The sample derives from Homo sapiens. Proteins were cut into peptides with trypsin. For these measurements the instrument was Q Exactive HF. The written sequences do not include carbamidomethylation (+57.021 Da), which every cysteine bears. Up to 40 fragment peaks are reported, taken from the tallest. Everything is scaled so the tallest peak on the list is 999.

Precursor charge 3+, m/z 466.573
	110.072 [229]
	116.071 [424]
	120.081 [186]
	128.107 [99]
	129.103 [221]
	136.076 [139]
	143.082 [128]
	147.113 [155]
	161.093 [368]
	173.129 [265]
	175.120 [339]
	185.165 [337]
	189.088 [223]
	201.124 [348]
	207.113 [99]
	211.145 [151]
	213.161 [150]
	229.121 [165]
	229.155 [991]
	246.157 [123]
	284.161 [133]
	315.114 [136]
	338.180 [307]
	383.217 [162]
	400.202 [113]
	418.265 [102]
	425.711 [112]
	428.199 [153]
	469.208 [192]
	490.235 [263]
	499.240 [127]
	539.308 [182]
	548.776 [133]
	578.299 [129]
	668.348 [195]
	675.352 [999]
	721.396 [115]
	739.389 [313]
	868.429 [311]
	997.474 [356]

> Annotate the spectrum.
  110.072 H immonium
  161.093 a2
  175.120 y1
  189.088 b2
  246.157 y2
  284.161 b3-H2O
  383.217 y3
  425.711 y7-H2O^2
  490.235 y8-H2O^2
  499.240 y8^2
  539.308 y4
  548.776 y9^2
  668.348 y5
  739.389 y6
  868.429 y7
  997.474 y8

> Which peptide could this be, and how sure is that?
TSLVEEAEK[+27.9949]HAR
Reliability: probable, 90%
Other candidates: none found